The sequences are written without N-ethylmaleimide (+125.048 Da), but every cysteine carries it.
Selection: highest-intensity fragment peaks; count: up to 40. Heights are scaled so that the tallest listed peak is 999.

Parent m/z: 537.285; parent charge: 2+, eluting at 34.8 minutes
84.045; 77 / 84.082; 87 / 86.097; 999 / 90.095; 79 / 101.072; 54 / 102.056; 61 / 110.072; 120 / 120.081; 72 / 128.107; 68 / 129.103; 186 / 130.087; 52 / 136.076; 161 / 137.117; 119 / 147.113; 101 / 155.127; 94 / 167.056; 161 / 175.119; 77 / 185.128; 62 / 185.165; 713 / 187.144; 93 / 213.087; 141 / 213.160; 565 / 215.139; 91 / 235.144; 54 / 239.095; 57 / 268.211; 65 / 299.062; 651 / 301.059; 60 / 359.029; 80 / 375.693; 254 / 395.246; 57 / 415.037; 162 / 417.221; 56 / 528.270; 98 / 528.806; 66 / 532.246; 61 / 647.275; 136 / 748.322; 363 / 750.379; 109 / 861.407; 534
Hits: {"IVITN(+0.98)DQNR": "98%"}
Calculated mass: 1072.5513 Da
Backbone bonds with an ion: 6 of 8
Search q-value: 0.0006
Neutral mass: 1072.555 Da
What each peak is: 84.045 = Imm-Q-NH3 | 86.097 = Imm-L/I | 101.072 = Imm-Q | 175.119 = y1 | 185.165 = a2 | 187.144 = IT-CO internal | 213.160 = b2 | 215.139 = IT internal | 417.221 = y3 | 532.246 = y4 | 647.275 = y5 | 748.322 = y6 | 861.407 = y7

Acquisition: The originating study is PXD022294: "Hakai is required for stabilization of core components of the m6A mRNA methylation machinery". This one is from Drosophila melanogaster. Conditions of this sample: strain: S2R+; material: cells; silac mix: Hakai knockdown (heavy) vs lacZ control knockdown (light), forward. Digestion: trypsin. Instrument: Q Exactive Plus (fragmentation by HCD).